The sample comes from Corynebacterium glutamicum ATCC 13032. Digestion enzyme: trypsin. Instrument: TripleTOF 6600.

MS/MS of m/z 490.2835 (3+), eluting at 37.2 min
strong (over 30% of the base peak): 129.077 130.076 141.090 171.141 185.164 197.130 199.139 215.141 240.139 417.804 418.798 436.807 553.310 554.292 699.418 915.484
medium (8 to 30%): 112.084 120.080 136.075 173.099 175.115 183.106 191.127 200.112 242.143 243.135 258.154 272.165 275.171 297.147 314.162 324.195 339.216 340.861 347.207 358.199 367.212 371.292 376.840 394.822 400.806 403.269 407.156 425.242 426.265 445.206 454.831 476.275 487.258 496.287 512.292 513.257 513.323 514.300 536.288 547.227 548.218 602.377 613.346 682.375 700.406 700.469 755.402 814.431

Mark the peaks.
* 215.141 = a2
* 243.135 = b2
* 275.171 = y2
* 324.195 = b3-H2O
* 403.269 = y3
* 514.300 = y4-NH3
* 699.418 = y6
* 814.431 = y7
* 915.484 = y8

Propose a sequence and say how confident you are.
EIVVITDPAQKQK (high)

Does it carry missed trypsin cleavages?
The chain stayed uncut after K11, which makes 1.

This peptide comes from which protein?
Nitroreductase (Cgl0335, Q8NTH2), residues 48 to 60.

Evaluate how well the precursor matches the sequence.
Calculated m/z 490.2838 implies an error of -0.7 ppm.

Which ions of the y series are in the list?
y2, y3, y6, y7 and y8.